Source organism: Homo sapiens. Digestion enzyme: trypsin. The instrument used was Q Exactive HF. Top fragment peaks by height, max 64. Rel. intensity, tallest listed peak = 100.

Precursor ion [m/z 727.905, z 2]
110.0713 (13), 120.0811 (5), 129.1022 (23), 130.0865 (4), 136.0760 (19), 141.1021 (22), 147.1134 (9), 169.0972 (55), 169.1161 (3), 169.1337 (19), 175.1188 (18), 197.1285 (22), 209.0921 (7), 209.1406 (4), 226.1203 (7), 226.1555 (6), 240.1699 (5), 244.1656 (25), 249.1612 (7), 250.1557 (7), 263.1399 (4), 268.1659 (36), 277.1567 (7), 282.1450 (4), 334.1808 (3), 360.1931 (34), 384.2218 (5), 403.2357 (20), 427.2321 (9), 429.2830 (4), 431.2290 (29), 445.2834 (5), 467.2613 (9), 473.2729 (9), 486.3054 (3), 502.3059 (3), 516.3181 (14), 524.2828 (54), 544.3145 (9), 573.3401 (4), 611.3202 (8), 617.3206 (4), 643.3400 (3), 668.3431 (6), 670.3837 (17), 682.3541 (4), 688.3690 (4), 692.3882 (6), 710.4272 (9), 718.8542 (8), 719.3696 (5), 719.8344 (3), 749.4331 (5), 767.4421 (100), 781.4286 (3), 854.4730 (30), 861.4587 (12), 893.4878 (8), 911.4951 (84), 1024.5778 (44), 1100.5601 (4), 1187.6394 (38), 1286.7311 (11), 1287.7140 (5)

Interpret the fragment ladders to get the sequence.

Since the precursor at m/z 727.905 has charge 2+, its neutral mass is 1453.795 Da.

y series (read from the C-terminus; start 19.018, water plus a proton):
y1 147.1134: +128.0956 = K
y2 244.1656: +97.0522 = P
y3 429.2830: +185.1174 = K(+57.02)
y4 486.3054: +57.0224 = G
y5 573.3401: +87.0347 = S
y6 670.3837: +97.0436 = P
y7 767.4421: +97.0584 = P
y8 854.4730: +87.0309 = S
y9 911.4951: +57.0221 = G
y10 1024.5778: +113.0827 = L/I
y11 1187.6394: +163.0616 = Y
End of the y ladder to MH+: 267.16 = an unread stretch

From the N-terminus, the b series, with one proton (1.007) as its origin:
b2 169.0972: +168.0899 = a gap that may be A + P (this step gives no order)
b3 268.1659: +99.0687 = V
b4 431.2290: +163.0631 = Y
b5 544.3145: +113.0855 = L/I
b7 688.3690: +144.0545 = a gap that may be G + S (this step gives no order)

Sequence with mass gaps: (168.0899 Da)VYLGSPPSGK[Carbamidomethyl]PK. Read L as L or I.

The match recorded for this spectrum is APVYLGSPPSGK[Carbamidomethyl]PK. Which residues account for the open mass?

168.0899 Da is AP, whose residues add up to 168.090.
Its calculated mass is 1453.793 Da, and the precursor gives 1453.795.

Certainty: 90%
Fragment matches: {"767.44": "y7+", "911.50": "y9+", "169.10": "b2+", "524.28": "PPSGK[Carbamidomethyl] internal", "1024.58": "y10+", "1187.64": "y11+", "268.17": "b3+", "360.19": "PVY internal", "854.47": "y8+", "431.23": "b4+", "244.17": "y2+", "129.10": "y1-H2O+", "141.10": "a2+", "197.13": "PV internal", "403.24": "a4+", "136.08": "immonium Y", "169.13": "PV-CO internal", "670.38": "y6+", "516.32": "a5+", "147.11": "y1+", "473.27": "PVYL internal", "544.31": "b5+", "427.23": "PSGK[Carbamidomethyl] internal", "893.49": "y9-H2O+", "250.16": "b3-H2O+", "277.16": "YL internal", "249.16": "YL-CO internal", "226.16": "y2-H2O+", "692.39": "y13++", "749.43": "y7-H2O+", "240.17": "a3+", "384.22": "y7++", "130.09": "y1-NH3+", "688.37": "b7+", "282.15": "SPP internal", "573.34": "y5+", "263.14": "VY internal", "429.28": "y3+", "486.31": "y4+"}